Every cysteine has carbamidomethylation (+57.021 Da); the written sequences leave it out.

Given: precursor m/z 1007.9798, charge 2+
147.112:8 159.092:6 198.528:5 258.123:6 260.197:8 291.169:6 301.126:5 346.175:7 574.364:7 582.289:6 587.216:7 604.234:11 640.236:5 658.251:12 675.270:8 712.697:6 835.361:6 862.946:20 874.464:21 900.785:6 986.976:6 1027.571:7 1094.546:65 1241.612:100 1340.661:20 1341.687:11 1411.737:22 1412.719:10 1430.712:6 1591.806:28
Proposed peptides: {"SDTNWAVFGYEGNTNVLK": "fairly confident"}
Elemental formula: C90H131N23O30
Monoisotopic mass: 2013.9432 Da
Precursor mass error: +0.9 ppm
Source protein: ADF-H domain-containing protein (NEMVEDRAFT_v1g223980, A7T8Z0)
Species: Nematostella vectensis
What each peak is: {"147.112": "y1", "260.197": "y2", "574.364": "y5", "874.464": "y8", "1094.546": "y10", "1241.612": "y11", "1340.661": "y12", "1411.737": "y13", "604.234": "b5", "675.270": "b6", "587.216": "b5-NH3", "658.251": "b6-NH3", "258.123": "int. WA", "159.092": "immonium W"}

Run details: The sample under study is from Nematostella vectensis. Protease used: trypsin. The spectra were recorded on Q Exactive. Multiply charged fragments may be listed at their singly charged m/z, since the data were charge-deconvoluted.